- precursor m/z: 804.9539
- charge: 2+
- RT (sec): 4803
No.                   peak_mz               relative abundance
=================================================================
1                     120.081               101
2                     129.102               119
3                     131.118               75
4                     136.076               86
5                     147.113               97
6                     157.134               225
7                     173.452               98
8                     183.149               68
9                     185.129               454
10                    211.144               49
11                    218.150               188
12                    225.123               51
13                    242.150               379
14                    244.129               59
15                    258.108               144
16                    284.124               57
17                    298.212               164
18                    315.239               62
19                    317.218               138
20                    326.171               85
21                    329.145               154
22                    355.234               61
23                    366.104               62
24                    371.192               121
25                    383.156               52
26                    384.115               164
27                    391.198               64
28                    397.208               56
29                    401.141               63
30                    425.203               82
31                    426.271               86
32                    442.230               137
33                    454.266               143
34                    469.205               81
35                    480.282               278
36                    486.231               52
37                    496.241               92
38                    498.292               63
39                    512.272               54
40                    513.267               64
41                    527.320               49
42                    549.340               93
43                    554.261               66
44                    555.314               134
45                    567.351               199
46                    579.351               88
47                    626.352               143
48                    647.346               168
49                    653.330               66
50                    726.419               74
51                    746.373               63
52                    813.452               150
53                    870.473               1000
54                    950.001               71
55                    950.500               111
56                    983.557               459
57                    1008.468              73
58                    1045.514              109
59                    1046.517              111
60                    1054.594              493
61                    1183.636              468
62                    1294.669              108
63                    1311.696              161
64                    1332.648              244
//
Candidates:
1. ALLQEAIGSFVYVAK, 0.99
Mods: none; Molecular formula: C76H121N17O21; Precursor error: +0.6 ppm; Intensity explained: 70%; Cleavages seen: 13 of 14; Observed mass: 1607.893 Da; Residues whose order the peaks leave open: A1-L2
Explained peaks:
870.473	y(8)
1054.594	y(10)
1183.636	y(11)
983.557	y(9)
185.129	b(2)
242.150	int. LQ
480.282	y(4)
157.134	a(2)
218.150	y(2)
647.346	y(12)-H2O^2
298.212	b(3)
1311.696	y(12)
329.145	int. QEA
813.452	y(7)
258.108	int. QE
626.352	b(6)
317.218	y(3)
442.230	int. LQEA
555.314	b(5)
371.192	int. LQE
129.102	y(1)-H2O
1294.669	y(12)-NH3
120.081	imm(F)
147.113	y(1)
579.351	y(5)
426.271	b(4)
136.076	imm(Y)
726.419	y(6)
391.198	int. GSFV
355.234	int. LLQ
527.320	a(5)

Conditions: Species listed for the study: Sulfurospirillum multivorans and Sulfurospirillum cavolei NBRC 109482. Experimental condition: material: cells; extract: crude extract, short SDS gel cleanup. The protease here was trypsin. Instrument = Orbitrap Fusion; fragmentation = HCD.